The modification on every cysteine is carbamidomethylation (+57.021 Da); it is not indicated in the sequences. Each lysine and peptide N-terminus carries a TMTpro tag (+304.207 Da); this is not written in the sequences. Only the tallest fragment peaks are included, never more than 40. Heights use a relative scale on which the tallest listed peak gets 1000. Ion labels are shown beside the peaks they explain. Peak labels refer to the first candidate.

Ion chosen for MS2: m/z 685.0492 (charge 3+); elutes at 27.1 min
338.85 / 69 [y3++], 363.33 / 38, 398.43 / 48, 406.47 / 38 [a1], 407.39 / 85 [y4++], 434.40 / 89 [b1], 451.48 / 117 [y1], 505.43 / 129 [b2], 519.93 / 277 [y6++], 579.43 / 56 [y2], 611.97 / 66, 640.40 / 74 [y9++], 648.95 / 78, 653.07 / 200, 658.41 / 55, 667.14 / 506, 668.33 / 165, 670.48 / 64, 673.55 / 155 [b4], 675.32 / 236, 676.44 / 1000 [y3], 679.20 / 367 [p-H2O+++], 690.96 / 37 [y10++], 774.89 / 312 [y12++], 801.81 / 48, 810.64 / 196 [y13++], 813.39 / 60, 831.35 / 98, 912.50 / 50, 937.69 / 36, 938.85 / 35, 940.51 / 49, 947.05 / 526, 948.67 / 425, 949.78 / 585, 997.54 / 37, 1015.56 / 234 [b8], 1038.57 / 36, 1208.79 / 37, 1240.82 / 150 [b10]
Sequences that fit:
* EAPATGPSPQHPQK (very high)
Modifications: only the fixed ones
Monoisotopic mass: 2052.1249 Da
Mass error: +0.4 ppm
Matched intensity: 49%
Cleavages seen: 9 of 13
Source protein: Sharpin (SHARPIN, Q9H0F6)
Taxon: Homo sapiens
Precursor neutral mass: 2052.126 Da
Order taken from the database: P3-A4, G6-S8, P9-Q10

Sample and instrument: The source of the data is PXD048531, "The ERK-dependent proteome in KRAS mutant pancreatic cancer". Organism of origin: Homo sapiens. Sample details: material: cultured cells; health: pancreatic ductal adenocarcinoma (KRAS mutant); extract: total peptides (global proteome); multiplexed conditions: SCH772984 1 uM vs vehicle (DMSO), 1 h and 24 h; fraction: 16. The digesting enzyme was trypsin. Fragmentation was carried out by CID, with Orbitrap Fusion Lumos as the instrument. Fragment tolerance: 0.5 m/z.